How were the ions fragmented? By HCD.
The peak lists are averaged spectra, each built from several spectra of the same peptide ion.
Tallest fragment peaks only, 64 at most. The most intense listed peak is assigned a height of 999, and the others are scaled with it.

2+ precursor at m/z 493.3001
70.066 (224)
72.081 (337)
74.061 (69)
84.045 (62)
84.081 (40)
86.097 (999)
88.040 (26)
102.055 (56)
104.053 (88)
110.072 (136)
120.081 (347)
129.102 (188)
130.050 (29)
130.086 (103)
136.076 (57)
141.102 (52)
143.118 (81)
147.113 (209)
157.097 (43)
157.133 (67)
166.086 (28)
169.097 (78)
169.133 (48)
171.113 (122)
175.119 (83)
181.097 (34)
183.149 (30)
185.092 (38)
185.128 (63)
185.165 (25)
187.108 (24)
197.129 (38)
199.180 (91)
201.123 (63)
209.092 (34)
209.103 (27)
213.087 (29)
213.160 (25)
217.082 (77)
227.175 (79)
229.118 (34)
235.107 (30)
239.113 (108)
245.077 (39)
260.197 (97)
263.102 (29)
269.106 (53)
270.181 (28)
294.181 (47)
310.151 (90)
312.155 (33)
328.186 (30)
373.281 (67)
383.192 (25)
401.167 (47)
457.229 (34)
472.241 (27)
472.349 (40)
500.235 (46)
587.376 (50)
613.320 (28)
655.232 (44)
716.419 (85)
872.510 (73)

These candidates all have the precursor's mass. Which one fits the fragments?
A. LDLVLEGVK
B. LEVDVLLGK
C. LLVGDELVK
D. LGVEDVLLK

D, that is, LGVEDVLLK.

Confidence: secure
Fragment ions:
ion	m/z
immonium V	72.081
immonium E-H2O	84.045
immonium K-NH3	84.081
immonium L/I	86.097
immonium D	88.040
immonium E	102.055
y1-H2O	129.102
y1-NH3	130.086
a2	143.118
y1	147.113
int. GV	157.097
b2	171.113
int. VL-CO	185.165
int. LL-CO	199.180
int. VE-CO	201.123
int. VL	213.160
int. ED-CO	217.082
int. LL	227.175
int. VE	229.118
int. ED	245.077
y2	260.197
b3	270.181
int. DVL	328.186
y3	373.281
int. GVED	401.167
int. EDVL	457.229
y4	472.349
y5	587.376
b6	613.320
y6	716.419
y8	872.510